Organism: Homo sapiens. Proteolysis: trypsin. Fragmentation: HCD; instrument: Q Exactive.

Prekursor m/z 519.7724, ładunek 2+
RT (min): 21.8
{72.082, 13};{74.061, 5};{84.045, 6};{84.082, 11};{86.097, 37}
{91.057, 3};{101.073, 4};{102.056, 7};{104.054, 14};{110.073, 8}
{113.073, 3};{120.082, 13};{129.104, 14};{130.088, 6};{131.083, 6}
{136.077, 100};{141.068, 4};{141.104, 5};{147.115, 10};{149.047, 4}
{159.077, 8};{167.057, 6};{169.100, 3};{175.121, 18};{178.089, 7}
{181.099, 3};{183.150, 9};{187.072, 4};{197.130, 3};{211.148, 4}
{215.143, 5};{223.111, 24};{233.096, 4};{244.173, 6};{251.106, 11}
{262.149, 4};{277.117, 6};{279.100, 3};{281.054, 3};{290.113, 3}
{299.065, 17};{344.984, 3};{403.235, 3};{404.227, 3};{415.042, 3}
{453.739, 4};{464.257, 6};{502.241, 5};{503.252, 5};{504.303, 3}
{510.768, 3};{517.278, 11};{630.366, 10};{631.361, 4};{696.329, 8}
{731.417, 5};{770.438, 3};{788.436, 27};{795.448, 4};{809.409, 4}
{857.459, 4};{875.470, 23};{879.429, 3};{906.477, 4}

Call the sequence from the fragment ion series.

The precursor sits at m/z 519.7724 with charge 2+, so the neutral mass is 1037.530 Da.

y series, read from the C-terminus, beginning at water plus a proton (19.018):
y1 175.121: +156.103 = R
y3 403.235: +228.114 = a gap, perhaps D + L/I, or E + V
y4 517.278: +114.043 = N
y5 630.366: +113.088 = L/I
y6 731.417: +101.051 = T
y7 788.436: +57.019 = G
y8 875.470: +87.034 = S
Interval from the last y ion to the full peptide (MH+): 163.07 = Y

Putting the steps together: YSGTLN(228.114 Da)R. This is not a full sequence. L = Leu or Ile.

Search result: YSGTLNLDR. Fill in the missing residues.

228.114: LD, 228.111 by calculation
The whole peptide comes to 1037.514 Da, against 1037.530 measured.

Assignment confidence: very strong, 99%
Fragment matches: {"175.12": "y1", "403.24": "y3", "517.28": "y4", "630.37": "y5", "731.42": "y6", "788.44": "y7", "875.47": "y8", "251.11": "b2", "857.46": "y8-18", "233.10": "b2-18", "223.11": "a2", "510.77": "precursor-18^2+", "131.08": "GT-28 internal", "141.07": "GT-18 internal", "159.08": "GT internal", "197.13": "TL-18 internal", "215.14": "TL internal", "74.06": "immonium T", "86.10": "immonium L/I", "136.08": "immonium Y"}